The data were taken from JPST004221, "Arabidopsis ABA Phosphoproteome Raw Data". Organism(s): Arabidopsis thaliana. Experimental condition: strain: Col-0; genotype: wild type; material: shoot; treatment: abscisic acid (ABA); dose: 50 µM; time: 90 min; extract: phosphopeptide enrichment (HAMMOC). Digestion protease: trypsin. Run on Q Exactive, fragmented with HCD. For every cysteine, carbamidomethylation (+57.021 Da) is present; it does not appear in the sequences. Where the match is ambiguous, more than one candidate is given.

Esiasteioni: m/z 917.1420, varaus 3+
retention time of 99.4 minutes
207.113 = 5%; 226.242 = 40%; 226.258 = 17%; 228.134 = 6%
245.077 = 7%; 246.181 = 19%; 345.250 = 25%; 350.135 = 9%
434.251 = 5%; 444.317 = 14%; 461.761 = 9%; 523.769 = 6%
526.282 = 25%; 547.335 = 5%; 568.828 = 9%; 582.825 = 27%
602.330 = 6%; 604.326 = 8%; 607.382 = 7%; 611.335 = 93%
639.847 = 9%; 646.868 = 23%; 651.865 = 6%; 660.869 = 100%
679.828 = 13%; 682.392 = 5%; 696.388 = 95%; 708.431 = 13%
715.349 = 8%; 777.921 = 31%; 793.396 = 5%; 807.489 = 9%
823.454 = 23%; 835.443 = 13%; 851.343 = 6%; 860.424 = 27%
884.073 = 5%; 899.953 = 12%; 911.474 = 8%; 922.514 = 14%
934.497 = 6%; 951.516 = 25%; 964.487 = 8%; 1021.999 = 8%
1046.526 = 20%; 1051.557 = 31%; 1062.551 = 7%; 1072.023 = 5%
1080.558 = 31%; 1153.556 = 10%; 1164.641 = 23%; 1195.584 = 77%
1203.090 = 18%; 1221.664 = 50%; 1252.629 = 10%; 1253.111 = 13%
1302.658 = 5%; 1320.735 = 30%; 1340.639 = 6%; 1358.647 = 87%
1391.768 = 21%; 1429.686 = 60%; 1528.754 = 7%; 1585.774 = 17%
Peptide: KPAHLFLDEIGVAYDEQDTYVVVK
Match confidence: confident
Close rivals: -
Mods: none | Elemental formula: C127H193N29O39 | Calculated mass: 2748.4010 Da | Precursor error: +1.1 ppm | Bonds covered: 18 of 23 | Protein: Thiamine thiazole synthase, chloroplastic (THI1, Q38814) | Protein positions: 137-160 | Organism: Arabidopsis thaliana | Neutral mass: 2748.404 Da | Residues the ladder does not order: K1-H4, F6-L7, V23-K24
Peak annotations: [(228.13, "int. GVA"), (245.08, "int. DE"), (246.18, "y2"), (345.25, "y3"), (350.14, "int. AYD"), (434.25, "b4"), (444.32, "y4"), (461.76, "b8++"), (526.28, "b9++"), (547.34, "b5"), (582.83, "b10++"), (602.33, "b11-H2O++"), (607.38, "y5"), (611.34, "b11++"), (651.87, "b12-H2O++"), (660.87, "b12++"), (679.83, "y11++"), (696.39, "b13++"), (708.43, "y6"), (715.35, "y12++"), (777.92, "b14++"), (793.40, "y14++"), (807.49, "b7"), (823.45, "y7"), (899.95, "b16++"), (911.47, "prec-NH3+++"), (922.51, "b8"), (934.50, "y8-NH3"), (951.52, "y8"), (1051.56, "b9"), (1062.55, "y9-H2O"), (1072.02, "b19++"), (1080.56, "y9"), (1153.56, "b20++"), (1164.64, "b10"), (1195.58, "y10"), (1203.09, "b21++"), (1221.66, "b11"), (1252.63, "b22++"), (1302.66, "y23-NH3++"), (1320.74, "b12"), (1340.64, "y11-H2O"), (1358.65, "y11"), (1391.77, "b13"), (1429.69, "y12"), (1528.75, "y13"), (1585.77, "y14")]